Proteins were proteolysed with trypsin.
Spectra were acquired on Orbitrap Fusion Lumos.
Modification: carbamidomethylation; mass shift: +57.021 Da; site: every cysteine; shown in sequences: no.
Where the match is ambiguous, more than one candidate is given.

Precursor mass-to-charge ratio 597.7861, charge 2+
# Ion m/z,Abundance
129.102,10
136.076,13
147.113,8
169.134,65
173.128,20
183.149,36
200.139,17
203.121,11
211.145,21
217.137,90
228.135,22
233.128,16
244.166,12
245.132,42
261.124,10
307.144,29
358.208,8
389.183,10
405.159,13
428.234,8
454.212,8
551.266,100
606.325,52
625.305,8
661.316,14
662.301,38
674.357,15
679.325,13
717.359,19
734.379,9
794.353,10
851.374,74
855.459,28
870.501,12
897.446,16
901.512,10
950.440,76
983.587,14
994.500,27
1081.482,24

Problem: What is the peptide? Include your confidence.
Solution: IMVGDQPFCK
Probability: 0.99

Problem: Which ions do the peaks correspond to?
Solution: 147.113 y1+, 307.144 y2+, 454.212 y3+, 551.266 y4+, 679.325 y5+, 794.353 y6+, 851.374 y7+, 950.440 y8+, 1081.482 y9+, 245.132 b2+, 129.102 y1-H2O+, 662.301 y5-NH3+, 217.137 a2+, 405.159 internal PFC

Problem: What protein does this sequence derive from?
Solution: Peptidase A1 domain-containing protein (g.33606, A0A1B6GQU6, Cuerna arida), residues 255 to 264.

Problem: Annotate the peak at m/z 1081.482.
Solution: The ion at m/z 1081.482 is y9+, corresponding to the last 9 residues (MVGDQPFCK), charge 1+.